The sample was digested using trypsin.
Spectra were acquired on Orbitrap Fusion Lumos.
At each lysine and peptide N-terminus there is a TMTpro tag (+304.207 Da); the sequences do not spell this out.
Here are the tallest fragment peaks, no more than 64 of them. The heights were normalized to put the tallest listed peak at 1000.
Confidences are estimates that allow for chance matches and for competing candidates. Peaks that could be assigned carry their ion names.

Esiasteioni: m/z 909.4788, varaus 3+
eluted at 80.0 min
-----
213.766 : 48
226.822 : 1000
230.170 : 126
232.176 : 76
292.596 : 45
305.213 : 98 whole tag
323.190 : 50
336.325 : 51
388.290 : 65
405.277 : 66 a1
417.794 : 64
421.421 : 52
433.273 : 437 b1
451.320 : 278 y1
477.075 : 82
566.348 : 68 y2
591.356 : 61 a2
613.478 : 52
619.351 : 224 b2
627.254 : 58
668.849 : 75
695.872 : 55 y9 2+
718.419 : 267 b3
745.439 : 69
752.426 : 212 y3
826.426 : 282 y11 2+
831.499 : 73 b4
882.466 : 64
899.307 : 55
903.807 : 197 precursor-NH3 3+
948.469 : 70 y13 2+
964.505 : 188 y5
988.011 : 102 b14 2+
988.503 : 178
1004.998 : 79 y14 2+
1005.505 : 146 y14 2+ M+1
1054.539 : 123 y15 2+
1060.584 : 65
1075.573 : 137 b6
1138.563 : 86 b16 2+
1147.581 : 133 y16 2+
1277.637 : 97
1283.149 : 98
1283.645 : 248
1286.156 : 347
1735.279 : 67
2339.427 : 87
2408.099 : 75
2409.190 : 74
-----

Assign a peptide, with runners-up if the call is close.
* QWVIEDNFVNGRPDWDK	99%

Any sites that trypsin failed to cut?
Zero.

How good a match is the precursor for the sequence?
Theoretical m/z = 909.4776, thus error = +1.3 ppm.